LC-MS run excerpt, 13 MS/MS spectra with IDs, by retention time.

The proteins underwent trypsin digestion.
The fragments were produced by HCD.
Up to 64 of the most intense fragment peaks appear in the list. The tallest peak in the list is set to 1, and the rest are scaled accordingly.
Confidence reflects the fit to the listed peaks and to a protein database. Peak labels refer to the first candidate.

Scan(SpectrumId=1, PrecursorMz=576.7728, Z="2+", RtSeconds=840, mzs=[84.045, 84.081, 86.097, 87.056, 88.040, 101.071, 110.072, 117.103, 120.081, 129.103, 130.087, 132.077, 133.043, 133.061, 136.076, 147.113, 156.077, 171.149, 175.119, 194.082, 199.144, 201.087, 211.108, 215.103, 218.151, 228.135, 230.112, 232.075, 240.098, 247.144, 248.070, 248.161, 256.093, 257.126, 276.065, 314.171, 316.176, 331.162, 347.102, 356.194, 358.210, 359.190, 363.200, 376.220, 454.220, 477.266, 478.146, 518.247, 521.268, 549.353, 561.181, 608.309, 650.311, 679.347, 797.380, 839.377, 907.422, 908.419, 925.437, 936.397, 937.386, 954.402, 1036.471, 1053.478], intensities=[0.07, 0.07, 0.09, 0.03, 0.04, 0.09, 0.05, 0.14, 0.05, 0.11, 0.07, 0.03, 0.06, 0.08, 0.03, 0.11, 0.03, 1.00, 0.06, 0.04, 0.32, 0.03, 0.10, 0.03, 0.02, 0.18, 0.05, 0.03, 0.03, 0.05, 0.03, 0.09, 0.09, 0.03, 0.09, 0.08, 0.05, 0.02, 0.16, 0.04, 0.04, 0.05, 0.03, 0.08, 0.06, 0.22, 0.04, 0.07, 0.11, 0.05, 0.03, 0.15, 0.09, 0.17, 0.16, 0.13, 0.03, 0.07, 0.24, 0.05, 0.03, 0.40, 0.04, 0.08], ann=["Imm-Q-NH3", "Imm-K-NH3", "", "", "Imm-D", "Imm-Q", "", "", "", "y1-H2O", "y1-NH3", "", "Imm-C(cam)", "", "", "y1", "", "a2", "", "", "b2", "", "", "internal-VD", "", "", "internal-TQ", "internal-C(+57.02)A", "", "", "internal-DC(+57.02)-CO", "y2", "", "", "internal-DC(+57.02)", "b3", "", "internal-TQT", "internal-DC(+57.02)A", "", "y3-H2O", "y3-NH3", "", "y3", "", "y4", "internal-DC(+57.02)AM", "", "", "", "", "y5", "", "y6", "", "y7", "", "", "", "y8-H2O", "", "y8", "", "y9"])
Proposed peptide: VVDC(+57.02)AMTQTK - 99%
Elemental formula: C46H81N13O17S2; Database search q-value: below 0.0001

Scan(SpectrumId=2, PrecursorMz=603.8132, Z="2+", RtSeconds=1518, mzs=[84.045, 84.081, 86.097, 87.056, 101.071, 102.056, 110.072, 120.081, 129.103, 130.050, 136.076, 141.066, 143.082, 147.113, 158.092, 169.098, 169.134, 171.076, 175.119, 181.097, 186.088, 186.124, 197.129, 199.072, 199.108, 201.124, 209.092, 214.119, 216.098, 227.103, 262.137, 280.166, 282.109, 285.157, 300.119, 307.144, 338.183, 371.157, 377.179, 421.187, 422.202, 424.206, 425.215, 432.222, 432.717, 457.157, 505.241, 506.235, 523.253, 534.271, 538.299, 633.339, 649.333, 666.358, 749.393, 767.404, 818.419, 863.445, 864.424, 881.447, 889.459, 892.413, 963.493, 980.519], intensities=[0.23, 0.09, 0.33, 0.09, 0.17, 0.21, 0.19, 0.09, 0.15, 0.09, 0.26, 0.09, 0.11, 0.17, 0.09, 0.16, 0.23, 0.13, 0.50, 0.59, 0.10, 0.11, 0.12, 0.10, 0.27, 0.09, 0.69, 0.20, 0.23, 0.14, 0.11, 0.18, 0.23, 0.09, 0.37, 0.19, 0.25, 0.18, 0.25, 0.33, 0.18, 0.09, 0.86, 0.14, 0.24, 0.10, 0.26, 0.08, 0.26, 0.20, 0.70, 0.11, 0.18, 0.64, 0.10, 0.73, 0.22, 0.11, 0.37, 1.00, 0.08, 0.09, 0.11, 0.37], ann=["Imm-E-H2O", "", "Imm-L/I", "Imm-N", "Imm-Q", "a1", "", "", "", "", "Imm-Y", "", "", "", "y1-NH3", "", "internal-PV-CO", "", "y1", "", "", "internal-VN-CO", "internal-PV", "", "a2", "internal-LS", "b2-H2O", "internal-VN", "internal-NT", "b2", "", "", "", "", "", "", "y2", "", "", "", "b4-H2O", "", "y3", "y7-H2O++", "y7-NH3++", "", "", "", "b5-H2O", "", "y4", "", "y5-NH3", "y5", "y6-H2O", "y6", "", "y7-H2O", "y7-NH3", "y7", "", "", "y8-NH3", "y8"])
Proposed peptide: EPVNTQLSYR - 99%
Elemental formula: C52H83N15O18; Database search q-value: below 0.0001

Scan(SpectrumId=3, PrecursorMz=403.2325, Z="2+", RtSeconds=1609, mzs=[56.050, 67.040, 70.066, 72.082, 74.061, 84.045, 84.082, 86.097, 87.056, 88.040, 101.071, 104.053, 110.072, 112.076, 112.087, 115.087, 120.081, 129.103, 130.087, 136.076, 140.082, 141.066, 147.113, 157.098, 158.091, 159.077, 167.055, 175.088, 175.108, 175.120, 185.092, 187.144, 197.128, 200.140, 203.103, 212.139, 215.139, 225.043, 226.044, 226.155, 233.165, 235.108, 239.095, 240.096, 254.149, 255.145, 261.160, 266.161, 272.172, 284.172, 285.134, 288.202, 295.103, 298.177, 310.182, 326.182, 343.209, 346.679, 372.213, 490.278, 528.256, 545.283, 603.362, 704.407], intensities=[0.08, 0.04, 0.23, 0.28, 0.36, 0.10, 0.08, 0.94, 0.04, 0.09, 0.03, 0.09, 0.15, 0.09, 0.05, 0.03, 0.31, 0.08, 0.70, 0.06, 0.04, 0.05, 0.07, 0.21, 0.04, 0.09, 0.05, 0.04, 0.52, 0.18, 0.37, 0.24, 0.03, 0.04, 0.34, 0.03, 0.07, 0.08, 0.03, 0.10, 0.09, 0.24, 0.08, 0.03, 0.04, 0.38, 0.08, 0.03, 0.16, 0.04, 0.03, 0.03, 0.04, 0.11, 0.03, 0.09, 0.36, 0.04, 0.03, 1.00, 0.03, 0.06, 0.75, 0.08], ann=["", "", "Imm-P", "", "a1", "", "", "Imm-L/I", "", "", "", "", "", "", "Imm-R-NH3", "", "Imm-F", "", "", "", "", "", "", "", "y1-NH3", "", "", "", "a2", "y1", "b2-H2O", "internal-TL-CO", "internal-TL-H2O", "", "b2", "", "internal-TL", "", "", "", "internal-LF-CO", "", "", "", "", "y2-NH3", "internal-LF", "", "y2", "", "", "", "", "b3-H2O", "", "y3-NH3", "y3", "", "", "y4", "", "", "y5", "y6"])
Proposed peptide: TTLFAPR - 99%
Elemental formula: C37H60N10O10; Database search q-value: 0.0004

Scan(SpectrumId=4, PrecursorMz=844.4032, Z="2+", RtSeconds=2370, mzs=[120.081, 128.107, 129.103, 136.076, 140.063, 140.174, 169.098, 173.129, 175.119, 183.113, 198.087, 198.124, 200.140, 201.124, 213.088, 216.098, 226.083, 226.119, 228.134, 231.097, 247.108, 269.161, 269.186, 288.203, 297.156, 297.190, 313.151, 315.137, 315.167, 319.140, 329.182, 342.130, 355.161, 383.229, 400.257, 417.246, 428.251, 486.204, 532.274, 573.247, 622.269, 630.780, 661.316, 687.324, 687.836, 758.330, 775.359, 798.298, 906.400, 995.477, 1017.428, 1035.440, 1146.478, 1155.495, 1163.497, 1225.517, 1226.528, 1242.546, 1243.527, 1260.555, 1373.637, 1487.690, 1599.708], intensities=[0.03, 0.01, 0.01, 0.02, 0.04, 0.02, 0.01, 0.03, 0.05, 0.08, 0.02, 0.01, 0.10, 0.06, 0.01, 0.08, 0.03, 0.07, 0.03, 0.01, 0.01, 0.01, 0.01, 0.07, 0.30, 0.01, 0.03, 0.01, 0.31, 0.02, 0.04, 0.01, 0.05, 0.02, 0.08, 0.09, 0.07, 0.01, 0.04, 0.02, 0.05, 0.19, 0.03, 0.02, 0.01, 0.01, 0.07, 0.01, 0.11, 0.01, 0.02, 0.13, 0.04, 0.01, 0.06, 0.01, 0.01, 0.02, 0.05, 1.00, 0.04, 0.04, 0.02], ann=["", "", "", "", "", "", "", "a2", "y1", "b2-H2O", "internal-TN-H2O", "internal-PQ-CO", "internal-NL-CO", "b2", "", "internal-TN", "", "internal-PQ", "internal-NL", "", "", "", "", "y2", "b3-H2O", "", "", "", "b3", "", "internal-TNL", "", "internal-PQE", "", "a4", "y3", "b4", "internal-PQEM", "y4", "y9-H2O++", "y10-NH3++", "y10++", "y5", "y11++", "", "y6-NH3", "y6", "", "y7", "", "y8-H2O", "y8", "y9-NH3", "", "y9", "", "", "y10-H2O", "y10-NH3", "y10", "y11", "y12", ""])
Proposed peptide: VTNLPQEMNEDELR - 99%
Elemental formula: C69H114N20O27S; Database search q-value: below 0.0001

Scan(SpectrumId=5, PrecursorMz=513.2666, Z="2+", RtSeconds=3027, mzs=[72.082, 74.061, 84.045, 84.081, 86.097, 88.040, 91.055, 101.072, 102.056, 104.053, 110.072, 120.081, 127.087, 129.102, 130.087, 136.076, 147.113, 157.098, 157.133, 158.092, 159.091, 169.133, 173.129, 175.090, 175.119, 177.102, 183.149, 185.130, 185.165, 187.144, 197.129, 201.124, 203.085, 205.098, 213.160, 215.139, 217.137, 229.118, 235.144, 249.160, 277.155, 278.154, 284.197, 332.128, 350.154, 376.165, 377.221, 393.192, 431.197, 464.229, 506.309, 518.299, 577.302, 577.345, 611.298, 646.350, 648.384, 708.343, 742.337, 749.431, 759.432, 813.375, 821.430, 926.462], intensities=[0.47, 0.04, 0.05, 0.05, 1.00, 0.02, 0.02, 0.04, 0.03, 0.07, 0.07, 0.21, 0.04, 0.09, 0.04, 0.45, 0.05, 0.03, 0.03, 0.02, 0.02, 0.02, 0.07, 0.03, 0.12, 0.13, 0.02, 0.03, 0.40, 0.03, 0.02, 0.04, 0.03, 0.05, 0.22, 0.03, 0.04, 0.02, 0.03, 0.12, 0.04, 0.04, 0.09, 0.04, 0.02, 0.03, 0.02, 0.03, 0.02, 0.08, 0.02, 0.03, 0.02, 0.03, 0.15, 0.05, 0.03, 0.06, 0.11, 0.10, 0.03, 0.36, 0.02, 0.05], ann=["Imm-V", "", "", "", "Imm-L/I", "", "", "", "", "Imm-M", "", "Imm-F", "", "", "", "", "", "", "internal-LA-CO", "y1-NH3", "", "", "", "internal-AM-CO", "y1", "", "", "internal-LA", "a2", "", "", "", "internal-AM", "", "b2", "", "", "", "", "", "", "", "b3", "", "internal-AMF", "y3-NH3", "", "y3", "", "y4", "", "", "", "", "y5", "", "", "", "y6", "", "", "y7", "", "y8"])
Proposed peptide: VLAMFASMR - 99%
Elemental formula: C45H76N12O11S2; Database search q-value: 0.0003
Likely interfering peptide: GFIMAEVMK (2+, m/z 513.26): y1 147.113; b2 205.098; y2 278.154; y3 377.221; y5 577.302; y6 708.343; y7 821.430

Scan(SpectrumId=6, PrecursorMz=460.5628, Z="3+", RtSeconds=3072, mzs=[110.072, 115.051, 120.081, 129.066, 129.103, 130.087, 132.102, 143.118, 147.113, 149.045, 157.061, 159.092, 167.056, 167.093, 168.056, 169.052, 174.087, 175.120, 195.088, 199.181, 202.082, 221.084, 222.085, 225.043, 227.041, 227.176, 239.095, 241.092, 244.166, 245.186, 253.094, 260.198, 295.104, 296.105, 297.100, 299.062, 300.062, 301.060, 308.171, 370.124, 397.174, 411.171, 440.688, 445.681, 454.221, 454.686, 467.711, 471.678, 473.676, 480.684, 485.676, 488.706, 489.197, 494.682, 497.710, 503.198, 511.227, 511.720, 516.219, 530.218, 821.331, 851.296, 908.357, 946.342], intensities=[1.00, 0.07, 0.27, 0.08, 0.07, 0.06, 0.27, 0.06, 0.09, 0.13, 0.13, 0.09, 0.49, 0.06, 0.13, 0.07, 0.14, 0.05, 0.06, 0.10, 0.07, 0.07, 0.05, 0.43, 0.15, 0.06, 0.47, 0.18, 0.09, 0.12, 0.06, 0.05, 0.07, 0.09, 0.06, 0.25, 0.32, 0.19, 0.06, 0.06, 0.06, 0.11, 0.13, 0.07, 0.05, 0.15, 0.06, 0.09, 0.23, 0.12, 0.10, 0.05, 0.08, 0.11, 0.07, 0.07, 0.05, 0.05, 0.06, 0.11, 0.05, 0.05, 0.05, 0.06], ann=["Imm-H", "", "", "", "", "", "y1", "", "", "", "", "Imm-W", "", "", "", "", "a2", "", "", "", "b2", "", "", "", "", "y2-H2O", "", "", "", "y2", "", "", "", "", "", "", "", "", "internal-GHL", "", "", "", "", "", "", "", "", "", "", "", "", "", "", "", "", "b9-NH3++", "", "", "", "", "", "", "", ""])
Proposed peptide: NSSDHTWGHLLL - 90%
Elemental formula: C61H90N18O19; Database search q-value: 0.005

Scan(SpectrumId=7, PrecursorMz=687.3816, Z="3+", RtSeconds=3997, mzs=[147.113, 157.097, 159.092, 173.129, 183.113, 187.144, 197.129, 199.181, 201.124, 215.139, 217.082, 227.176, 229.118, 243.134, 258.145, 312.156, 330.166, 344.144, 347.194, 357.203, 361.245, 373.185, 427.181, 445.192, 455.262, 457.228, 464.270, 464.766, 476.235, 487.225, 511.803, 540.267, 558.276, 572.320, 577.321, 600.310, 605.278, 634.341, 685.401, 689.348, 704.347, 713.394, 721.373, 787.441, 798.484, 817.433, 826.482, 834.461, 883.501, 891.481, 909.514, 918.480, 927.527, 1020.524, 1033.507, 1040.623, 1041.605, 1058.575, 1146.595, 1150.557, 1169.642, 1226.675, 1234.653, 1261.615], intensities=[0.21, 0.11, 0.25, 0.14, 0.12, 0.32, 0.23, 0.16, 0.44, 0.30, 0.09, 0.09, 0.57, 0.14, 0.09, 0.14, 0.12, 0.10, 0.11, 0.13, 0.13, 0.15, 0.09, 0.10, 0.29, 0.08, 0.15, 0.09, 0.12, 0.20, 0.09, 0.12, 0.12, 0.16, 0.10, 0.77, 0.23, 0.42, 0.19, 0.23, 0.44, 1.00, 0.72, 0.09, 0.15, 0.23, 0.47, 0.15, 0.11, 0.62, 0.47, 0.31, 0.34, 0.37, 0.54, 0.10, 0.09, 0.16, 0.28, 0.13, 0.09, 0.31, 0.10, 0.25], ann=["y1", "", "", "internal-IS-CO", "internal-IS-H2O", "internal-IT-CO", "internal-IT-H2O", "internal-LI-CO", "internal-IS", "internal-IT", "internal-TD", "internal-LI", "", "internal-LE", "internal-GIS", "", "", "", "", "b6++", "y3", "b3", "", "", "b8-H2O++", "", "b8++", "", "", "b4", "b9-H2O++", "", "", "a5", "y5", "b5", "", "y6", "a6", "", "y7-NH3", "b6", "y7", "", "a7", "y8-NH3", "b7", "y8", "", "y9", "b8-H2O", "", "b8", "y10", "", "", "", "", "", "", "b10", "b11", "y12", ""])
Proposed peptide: RTDNLIITLEGISGSETIK - 99%
Elemental formula: C88H154N24O32; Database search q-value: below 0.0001

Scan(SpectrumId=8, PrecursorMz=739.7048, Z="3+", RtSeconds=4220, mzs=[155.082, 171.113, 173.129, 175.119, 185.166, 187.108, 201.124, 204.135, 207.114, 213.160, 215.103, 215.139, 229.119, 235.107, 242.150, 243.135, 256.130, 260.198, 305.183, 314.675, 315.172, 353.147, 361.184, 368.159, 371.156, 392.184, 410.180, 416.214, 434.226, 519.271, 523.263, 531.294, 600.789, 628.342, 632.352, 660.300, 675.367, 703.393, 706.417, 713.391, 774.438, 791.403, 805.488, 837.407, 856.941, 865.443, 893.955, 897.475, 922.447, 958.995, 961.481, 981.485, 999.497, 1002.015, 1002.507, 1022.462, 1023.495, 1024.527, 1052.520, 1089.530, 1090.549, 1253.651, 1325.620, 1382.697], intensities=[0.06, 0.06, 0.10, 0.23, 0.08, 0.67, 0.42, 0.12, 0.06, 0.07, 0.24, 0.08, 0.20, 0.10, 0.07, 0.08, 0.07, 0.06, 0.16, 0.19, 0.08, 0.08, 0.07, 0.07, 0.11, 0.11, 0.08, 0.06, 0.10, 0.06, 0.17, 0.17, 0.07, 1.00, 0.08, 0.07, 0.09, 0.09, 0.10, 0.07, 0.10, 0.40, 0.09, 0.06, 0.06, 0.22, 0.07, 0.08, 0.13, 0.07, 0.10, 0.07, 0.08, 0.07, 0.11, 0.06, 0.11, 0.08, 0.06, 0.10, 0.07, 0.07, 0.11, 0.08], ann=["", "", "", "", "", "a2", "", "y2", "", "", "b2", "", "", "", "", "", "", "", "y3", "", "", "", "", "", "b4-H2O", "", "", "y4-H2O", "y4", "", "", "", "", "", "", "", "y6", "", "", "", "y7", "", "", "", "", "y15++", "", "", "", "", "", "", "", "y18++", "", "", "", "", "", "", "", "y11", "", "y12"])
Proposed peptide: DVSSVFSIENDHLVQIETGK - 90%
Elemental formula: C96H153N25O35; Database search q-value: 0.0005
Likely interfering peptide: DLYANTVLSGGTTMYPGIADR (3+, m/z 739.03): y1 175.119; b2 229.119; y3 361.184; b3 392.184; y5 531.294; y6 628.342; y7 791.403; y8 922.447; y9 1023.495; y13 1325.620

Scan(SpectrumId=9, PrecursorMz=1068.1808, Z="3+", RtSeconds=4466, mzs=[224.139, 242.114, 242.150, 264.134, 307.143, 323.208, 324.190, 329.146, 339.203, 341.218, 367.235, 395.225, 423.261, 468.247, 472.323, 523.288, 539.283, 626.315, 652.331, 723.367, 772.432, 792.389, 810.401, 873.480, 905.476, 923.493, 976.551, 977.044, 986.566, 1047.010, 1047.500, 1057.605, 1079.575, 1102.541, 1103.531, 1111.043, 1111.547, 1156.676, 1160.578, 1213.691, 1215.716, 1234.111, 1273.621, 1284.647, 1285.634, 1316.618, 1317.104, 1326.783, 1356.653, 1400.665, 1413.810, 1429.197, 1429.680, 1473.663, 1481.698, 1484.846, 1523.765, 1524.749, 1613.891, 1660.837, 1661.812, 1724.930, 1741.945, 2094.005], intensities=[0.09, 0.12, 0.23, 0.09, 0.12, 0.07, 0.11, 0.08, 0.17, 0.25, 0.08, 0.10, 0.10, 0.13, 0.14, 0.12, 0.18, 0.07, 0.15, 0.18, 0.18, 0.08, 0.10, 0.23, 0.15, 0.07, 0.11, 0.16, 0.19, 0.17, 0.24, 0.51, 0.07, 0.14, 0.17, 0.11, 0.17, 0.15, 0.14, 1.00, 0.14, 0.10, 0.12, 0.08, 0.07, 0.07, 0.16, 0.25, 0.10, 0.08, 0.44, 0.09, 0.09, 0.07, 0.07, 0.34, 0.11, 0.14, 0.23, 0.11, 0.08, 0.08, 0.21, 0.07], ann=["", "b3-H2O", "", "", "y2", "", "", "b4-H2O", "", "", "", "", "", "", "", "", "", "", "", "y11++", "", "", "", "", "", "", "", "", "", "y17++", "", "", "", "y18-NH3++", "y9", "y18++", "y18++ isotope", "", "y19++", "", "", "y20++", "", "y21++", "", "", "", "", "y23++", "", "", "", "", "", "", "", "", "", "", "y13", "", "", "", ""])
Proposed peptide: STASGSGSTFVQGFLDSQWRPNLTLEEC(+57.02)K - 90%
Elemental formula: C138H212N38O48S; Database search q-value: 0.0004

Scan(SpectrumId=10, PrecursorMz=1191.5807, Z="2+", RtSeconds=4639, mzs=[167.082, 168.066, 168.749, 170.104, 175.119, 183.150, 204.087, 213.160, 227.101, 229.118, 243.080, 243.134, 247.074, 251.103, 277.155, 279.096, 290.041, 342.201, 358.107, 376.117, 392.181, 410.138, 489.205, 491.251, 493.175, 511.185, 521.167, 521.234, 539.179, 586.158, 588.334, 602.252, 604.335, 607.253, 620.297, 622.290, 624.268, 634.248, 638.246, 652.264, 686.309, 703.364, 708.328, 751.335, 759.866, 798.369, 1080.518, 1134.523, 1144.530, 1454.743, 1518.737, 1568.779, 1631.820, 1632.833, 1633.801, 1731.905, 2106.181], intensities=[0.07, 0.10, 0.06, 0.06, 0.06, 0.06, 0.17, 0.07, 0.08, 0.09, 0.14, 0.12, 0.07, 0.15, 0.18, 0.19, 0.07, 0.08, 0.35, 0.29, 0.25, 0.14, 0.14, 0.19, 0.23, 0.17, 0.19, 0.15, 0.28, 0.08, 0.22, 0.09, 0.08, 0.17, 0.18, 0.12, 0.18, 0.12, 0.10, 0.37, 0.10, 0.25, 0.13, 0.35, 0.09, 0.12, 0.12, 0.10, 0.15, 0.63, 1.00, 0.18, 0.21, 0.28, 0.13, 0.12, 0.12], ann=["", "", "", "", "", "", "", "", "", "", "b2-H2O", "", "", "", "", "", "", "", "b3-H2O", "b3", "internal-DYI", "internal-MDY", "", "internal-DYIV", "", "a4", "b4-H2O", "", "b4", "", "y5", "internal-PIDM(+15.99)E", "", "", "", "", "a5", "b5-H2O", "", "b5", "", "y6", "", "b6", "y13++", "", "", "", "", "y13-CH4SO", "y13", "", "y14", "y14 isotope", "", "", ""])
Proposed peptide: EMDYIVLPIDM(+15.99)ETIDNVVEK - 90%
Elemental formula: C104H168N22O37S2; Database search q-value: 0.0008

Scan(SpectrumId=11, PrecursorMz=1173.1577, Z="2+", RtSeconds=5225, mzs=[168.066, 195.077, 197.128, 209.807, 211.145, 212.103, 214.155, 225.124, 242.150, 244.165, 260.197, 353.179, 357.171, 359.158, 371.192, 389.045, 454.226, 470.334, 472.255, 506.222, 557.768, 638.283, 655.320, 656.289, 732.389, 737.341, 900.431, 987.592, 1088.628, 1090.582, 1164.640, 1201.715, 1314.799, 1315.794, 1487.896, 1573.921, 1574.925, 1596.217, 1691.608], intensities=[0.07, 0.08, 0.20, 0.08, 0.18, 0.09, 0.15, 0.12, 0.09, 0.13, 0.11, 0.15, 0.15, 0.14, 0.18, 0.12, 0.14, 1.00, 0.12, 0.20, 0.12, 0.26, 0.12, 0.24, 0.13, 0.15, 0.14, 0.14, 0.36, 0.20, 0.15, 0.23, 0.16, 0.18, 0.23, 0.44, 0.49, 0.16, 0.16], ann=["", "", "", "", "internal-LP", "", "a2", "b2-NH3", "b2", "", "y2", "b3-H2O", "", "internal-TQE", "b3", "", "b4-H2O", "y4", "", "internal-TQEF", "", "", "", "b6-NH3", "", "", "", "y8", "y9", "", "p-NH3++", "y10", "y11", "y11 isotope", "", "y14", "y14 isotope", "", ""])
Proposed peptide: QLETNSVSTALITQEFLPLLK - 90%
Elemental formula: C106H177N25O34; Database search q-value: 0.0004

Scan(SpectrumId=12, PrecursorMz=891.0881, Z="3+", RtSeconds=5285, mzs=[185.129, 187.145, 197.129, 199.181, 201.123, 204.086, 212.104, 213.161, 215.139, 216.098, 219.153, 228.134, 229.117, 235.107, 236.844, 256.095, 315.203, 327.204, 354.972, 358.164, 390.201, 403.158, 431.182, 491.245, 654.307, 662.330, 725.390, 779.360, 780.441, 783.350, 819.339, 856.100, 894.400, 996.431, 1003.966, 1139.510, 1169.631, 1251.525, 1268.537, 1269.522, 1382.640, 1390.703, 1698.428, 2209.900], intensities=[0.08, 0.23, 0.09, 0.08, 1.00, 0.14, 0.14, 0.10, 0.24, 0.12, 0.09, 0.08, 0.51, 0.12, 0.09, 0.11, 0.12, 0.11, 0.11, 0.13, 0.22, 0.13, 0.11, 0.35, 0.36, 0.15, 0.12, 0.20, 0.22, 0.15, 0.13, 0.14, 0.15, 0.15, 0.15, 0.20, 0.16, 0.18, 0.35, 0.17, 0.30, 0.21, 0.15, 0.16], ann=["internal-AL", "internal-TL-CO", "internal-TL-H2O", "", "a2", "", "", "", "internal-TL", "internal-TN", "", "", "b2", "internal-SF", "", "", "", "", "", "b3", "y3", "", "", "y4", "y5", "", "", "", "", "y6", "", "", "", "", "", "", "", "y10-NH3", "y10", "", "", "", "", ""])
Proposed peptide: DLEGSFDALQTLLENNQEYTNEK - 90%
Elemental formula: C114H175N29O45; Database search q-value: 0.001

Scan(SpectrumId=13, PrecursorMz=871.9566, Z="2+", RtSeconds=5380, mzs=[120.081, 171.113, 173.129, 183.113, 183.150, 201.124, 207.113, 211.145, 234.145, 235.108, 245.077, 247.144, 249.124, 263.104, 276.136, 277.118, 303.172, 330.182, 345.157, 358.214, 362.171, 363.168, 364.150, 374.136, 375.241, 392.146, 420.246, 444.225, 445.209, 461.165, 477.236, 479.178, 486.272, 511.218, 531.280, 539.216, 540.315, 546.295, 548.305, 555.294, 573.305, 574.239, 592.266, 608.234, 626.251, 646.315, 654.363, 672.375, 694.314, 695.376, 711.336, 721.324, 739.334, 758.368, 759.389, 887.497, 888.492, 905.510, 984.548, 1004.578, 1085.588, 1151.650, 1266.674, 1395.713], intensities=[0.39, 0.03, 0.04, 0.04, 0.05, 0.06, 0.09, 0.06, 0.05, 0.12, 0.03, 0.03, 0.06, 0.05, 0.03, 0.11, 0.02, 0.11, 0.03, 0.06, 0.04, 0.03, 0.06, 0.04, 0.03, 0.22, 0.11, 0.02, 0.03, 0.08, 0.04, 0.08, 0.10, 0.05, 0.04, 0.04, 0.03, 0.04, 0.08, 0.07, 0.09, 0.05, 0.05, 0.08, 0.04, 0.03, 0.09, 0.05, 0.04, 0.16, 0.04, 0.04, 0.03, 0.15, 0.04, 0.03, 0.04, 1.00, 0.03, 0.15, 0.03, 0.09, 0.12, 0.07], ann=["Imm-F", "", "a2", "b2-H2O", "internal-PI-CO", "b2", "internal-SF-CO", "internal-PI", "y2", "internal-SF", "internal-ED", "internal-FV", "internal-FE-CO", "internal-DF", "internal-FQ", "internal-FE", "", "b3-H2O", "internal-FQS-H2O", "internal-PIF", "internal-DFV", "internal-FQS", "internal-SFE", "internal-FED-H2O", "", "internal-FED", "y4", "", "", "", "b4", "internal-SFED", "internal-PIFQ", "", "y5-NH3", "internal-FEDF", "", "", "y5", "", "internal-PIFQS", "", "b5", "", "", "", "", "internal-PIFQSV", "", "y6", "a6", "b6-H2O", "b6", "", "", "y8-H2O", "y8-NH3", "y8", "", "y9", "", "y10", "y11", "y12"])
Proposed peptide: LSFEDFVPIFQSVSK - 99%
Elemental formula: C83H123N17O24; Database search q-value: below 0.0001